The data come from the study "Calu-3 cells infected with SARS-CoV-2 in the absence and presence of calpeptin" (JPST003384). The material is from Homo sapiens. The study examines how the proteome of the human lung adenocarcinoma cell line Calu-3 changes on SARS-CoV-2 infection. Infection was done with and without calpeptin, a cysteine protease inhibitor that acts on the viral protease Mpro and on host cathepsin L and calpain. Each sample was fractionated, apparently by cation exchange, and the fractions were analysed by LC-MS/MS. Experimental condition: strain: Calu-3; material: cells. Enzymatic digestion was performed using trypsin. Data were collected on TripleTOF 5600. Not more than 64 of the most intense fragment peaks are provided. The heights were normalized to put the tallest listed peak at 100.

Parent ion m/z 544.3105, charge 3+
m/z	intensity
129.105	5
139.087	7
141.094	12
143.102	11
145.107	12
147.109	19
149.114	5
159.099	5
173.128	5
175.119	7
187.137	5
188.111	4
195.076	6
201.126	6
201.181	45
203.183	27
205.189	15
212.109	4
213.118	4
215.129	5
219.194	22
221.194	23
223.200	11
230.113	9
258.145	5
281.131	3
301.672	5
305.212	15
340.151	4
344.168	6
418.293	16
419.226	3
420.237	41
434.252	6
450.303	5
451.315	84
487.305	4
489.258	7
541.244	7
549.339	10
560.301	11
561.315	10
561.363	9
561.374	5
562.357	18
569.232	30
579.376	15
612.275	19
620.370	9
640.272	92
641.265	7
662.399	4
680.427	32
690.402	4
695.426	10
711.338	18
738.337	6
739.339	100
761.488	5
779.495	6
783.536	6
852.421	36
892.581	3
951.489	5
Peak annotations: {"internal TQ": 230.11, "intact tag": 305.21, "b1": 420.24, "y1": 451.32, "a2": 541.24, "y2-H2O": 561.36, "y2-NH3": 562.36, "b2": 569.23, "y2": 579.38, "a3": 612.28, "b3": 640.27, "y3": 680.43, "b4": 739.34, "y4-H2O": 761.49, "y4": 779.50, "b5": 852.42, "y5": 892.58, "b6": 951.49}
Sequence: [+304.2054]-DC[+45.9877]AVIVTQK[+304.2054] - firm
PTMs: an iTRAQ 8-plex tag on the N-terminus, methylthio (MMTS) blocking on C2 and an iTRAQ 8-plex tag on K9
Elemental formula: C56[13C]14H123N17[15N]2O20S2
Precursor error: +3.3 ppm
Bonds covered: 8 of 8
Organism: Homo sapiens
Order not fixed by the main ion series: none